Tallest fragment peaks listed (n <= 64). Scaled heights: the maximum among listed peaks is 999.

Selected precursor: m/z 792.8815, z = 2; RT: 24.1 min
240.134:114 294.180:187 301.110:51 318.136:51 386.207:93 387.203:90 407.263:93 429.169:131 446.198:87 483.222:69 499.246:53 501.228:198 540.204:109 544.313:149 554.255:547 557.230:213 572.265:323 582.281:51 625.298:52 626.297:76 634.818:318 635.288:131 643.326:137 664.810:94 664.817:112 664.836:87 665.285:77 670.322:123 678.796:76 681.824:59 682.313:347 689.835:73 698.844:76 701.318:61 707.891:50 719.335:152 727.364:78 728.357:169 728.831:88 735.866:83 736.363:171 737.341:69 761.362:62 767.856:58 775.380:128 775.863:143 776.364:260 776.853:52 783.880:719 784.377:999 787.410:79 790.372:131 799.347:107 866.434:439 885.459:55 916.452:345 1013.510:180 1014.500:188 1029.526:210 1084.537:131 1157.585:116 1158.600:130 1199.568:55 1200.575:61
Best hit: EKQDAFAIQSYER
Confidence: confident
Mods: none | Chemical formula: C69H105N19O24 | Error: -6.0 ppm | Share of listed intensity explained: 49% | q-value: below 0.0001
Identified fragments: 554.26: y4+; 682.31: y5+; 866.43: y7+; 1013.51: y8+; 1084.54: y9+; 1199.57: y10+; 728.36: y12++; 386.21: b3+; 501.23: b4+; 572.27: b5+; 719.34: b6+; 790.37: b7+; 665.29: y5-NH3+; 240.13: b2-H2O+; 483.22: b4-H2O+; 701.32: b6-H2O+; 783.88: p-H2O++; 784.38: p-NH3++; 1200.58: y10+ M+1

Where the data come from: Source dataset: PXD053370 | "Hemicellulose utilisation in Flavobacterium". organism=Flavobacterium sp. F52. The sample: strain: DSM2064 (UW101); material: whole cells; medium: minimal A medium with xyloglucan. Digestion enzyme: trypsin. Analysis was carried out on Orbitrap Fusion.